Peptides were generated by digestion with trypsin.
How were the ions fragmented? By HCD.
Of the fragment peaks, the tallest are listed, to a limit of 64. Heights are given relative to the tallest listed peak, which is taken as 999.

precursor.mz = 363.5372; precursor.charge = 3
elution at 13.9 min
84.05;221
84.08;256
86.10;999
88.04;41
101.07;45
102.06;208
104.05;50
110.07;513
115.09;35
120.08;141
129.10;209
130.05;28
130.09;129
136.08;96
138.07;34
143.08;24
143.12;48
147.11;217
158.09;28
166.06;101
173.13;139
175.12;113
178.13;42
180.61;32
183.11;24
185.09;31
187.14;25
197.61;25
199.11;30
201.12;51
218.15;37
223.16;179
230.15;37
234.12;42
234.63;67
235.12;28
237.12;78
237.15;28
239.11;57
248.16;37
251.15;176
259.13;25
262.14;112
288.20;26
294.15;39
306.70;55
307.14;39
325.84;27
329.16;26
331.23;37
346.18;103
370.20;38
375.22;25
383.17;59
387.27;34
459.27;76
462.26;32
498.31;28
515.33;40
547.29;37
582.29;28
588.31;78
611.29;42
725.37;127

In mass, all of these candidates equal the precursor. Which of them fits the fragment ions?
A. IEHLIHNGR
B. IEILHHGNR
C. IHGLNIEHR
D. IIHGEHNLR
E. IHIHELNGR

Choice E, IHIHELNGR. The b and y ions that match come to 2 for A, 2 for B, 2 for C, 3 for D and 6 for E.

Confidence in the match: secure, 99%
Annotated peaks: 84.05 is immonium E-H2O, 86.10 is immonium L/I, 102.06 is immonium E, 110.07 is immonium H, 158.09 is y1-NH3, 175.12 is y1, 223.16 is a2, 251.15 is b2, 325.84 is y8+++, 329.16 is y3-NH3, 346.18 is y3, 459.27 is y4, 588.31 is y5, 725.37 is y6